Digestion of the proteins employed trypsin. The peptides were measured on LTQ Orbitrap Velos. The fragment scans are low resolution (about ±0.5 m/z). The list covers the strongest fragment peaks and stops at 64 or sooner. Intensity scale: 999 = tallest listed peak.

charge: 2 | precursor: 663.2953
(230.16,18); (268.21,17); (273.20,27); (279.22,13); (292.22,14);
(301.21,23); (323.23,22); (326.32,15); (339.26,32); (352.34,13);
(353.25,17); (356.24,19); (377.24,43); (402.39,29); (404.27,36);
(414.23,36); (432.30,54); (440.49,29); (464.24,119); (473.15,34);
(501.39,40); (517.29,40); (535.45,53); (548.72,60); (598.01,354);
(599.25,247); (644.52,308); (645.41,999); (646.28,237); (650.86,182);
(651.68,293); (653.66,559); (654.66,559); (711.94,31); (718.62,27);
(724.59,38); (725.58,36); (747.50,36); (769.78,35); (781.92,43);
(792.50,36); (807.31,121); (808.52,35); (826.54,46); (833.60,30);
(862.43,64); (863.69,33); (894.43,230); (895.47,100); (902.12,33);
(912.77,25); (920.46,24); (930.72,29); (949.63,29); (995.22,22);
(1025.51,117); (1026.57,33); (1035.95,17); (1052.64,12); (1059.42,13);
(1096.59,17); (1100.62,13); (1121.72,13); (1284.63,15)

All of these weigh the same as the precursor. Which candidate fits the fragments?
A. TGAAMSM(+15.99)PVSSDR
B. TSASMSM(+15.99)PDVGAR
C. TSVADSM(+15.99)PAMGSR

TGAAMSM(+15.99)PVSSDR, labeled A.

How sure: near certain, 99%
Peaks accounted for: 377.24 y3; 464.24 y4; 807.31 y7; 894.43 y8; 1025.51 y9; 548.72 y10 2+; 230.16 b3; 301.21 b4; 432.30 b5; 862.43 b9; 414.23 b5-H2O; 501.39 b6-H2O; 654.66 parent-H2O 2+; 895.47 y8 isotope; 1026.57 y9 isotope